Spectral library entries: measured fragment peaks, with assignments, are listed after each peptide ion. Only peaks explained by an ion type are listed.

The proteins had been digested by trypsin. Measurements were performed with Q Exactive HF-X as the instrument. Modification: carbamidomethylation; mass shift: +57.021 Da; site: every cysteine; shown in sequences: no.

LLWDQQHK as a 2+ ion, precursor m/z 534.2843
101.07 5 imm(Q)
110.07 24 imm(H)
129.10 18 y1-18
130.09 11 y1-17
147.11 16 y1
159.09 49 imm(W)
199.18 100 a2
227.18 19 b2
266.12 2 int(QH)
266.16 13 y2-18
272.17 5 int(LW-28)
284.17 25 y2
300.17 4 int(LW)
302.11 4 int(WD)
372.15 2 int(DQQ)
394.18 3 int(QQH)
394.22 5 y3-18
395.20 5 y3-17
412.23 5 y3
412.69 26 y6-17^2
415.20 2 int(LWD)
421.20 20 y6^2
430.17 3 int(WDQ)
477.74 15 y7^2
509.21 5 int(DQQH)
522.28 8 y4-18
523.26 10 y4-17
540.29 16 y4
558.23 4 int(WDQQ)
637.30 4 y5-18
638.29 3 y5-17
655.31 44 y5
823.38 10 y6-18
824.37 9 y6-17
841.39 91 y6
936.46 1 y7-18
954.47 14 y7
Confidence in the match: high

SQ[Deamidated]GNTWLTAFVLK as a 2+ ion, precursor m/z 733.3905
120.08 100 imm(F)
129.10 77 y1-18
130.09 33 y1-17
147.11 60 y1
159.09 19 imm(W)
172.07 10 int(GN)
173.09 9 int(TA)
185.16 12 int(VL-28)
187.14 7 int(LT-28)
189.09 77 a2
191.12 9 int(AF-28)
197.13 8 int(LT-18)
199.07 13 b2-18
213.16 9 int(VL)
215.14 9 int(LT)
216.10 18 int(NT)
217.08 73 b2
219.11 10 int(AF)
219.15 7 int(FV-28)
247.15 7 int(FV)
255.11 9 int(GNT-18)
256.09 8 b3-18
260.20 42 y2
273.12 18 int(GNT)
274.10 19 b3
288.13 9 int(TW)
318.18 12 int(AFV)
320.16 18 int(TAF)
359.27 23 y3
360.15 9 a4
388.15 9 b4
401.22 11 int(TWL)
419.23 15 int(TAFV)
433.24 7 int(LTAF)
471.18 11 b5-18
472.17 7 b5-17
489.19 12 b5
506.33 29 y4
577.37 26 y5
657.26 9 b6-18
678.42 71 y6
791.50 90 y7
977.58 60 y8
1078.63 27 y9
1232.66 11 y11-17
1249.69 27 y11
Confidence in the match: fairly high

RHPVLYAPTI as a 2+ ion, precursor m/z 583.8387
110.07 48 imm(H)
112.09 3 imm(R-17)
132.10 6 y1
136.08 39 imm(Y)
141.10 5 int(AP-28)
169.10 7 int(AP)
169.13 7 int(PV-28)
171.11 28 int(PT-28)
181.10 8 int(PT-18)
197.13 8 int(PV)
199.11 48 int(PT)
215.14 13 y2-18
233.15 25 y2
235.12 3 int(HP)
270.14 4 int(APT)
276.16 4 b2-18
277.14 4 b2-17
294.17 10 b2
302.19 15 b5^2
312.19 12 y3-18
330.20 56 y3
383.72 15 b6^2
401.24 6 y4
419.24 10 b7^2
462.29 5 a4
490.29 12 b4
575.38 7 a5
603.37 31 b5
738.44 19 a6
749.41 3 b6-17
766.44 43 b6
809.48 84 a7
820.45 3 b7-17
837.47 100 b7
1007.58 4 a9
1017.56 6 b9-18
1035.57 5 b9
Confidence in the match: high

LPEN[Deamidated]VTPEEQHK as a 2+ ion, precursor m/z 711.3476
101.07 3 imm(Q)
102.06 8 imm(E)
110.07 44 imm(H)
129.10 27 y1-18
130.09 11 y1-17
147.11 17 y1
183.15 36 a2
199.11 29 int(TP)
211.14 33 b2
227.10 52 int(PE)
266.12 3 int(QH)
266.16 12 y2-18
284.17 26 y2
298.14 6 int(N[Deamidated]VT-18)
316.15 4 int(N[Deamidated]VT)
322.17 3 b3-18
326.14 3 int(EN[Deamidated]V-18)
340.19 16 b3
342.13 44 int(PEN[Deamidated])
344.14 4 int(EN[Deamidated]V)
356.14 3 int(PEE)
384.19 4 y6^2
394.22 5 y3-18
395.20 5 y3-17
412.23 7 y3
413.20 16 int(N[Deamidated]VTP)
434.71 5 y7^2
441.20 27 int(PEN[Deamidated]V)
455.21 30 b4
484.20 8 int(PEEQ)
523.26 3 y4-18
526.28 11 a5
541.27 14 y4
541.76 8 y9^2
542.24 12 int(PEN[Deamidated]VT)
554.28 12 b5
597.28 4 y10-18^2
606.28 6 y10^2
621.26 8 int(PEEQH)
637.31 3 b6-18
645.80 16 y11-18^2
652.30 3 y5-18
654.80 90 y11^2
670.31 5 y5
702.34 9 precursor-18^2
749.36 9 y6-18
750.35 5 y6-17
767.37 100 y6
850.40 11 y7-18
851.39 4 y7-17
868.41 73 y7
967.48 42 y8
1064.50 8 y9-18
1065.47 7 y9-17
1082.51 63 y9
1138.52 8 b10
1193.54 18 y10-18
1211.55 44 y10
1308.60 7 y11
Confidence in the match: high